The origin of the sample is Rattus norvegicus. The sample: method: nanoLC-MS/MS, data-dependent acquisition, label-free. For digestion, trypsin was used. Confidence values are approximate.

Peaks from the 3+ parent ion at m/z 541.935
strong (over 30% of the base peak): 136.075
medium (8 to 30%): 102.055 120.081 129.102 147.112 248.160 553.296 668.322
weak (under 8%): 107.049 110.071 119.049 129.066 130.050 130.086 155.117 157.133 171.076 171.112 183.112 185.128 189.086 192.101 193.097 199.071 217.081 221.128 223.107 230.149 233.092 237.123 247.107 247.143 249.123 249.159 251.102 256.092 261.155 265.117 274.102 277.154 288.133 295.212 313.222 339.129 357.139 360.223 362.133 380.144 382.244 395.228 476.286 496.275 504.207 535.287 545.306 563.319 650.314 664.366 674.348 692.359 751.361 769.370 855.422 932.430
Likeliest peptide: KALYSEYTDGTFTK
Certainty: confident, 99%
Chemical formula: C74H110N16O25 | Monoisotopic mass: 1622.7828 Da | Explained intensity: 85% | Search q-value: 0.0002 | Precursor neutral mass: 1622.783 Da
Peaks accounted for: [(136.075, "immonium Y"), (129.102, "y1-H2O"), (120.081, "immonium F"), (248.160, "y2"), (553.296, "y5"), (668.322, "y6"), (147.112, "y1"), (102.055, "immonium E"), (692.359, "b6"), (157.133, "internal AL-CO"), (130.086, "y1-NH3"), (217.081, "internal SE"), (769.370, "y7"), (395.228, "y3"), (189.086, "internal SE-CO"), (274.102, "internal TDG"), (249.123, "internal TF"), (476.286, "b4"), (313.222, "b3"), (256.092, "internal TDG-H2O"), (221.128, "internal TF-CO"), (199.071, "internal SE-H2O"), (230.149, "y2-H2O"), (380.144, "internal YSE"), (185.128, "internal AL"), (362.133, "internal YSE-H2O"), (295.212, "b3-H2O"), (674.348, "b6-H2O"), (535.287, "y5-H2O"), (237.123, "internal YT-CO"), (247.107, "internal YT-H2O"), (265.117, "internal YT"), (223.107, "internal YS-CO"), (855.422, "b7"), (183.112, "b2-NH3"), (251.102, "internal YS"), (233.092, "internal YS-H2O"), (496.275, "y4"), (277.154, "y5^2+"), (563.319, "b5"), (751.361, "y7-H2O"), (650.314, "y6-H2O"), (545.306, "b5-H2O"), (664.366, "a6"), (932.430, "y8")]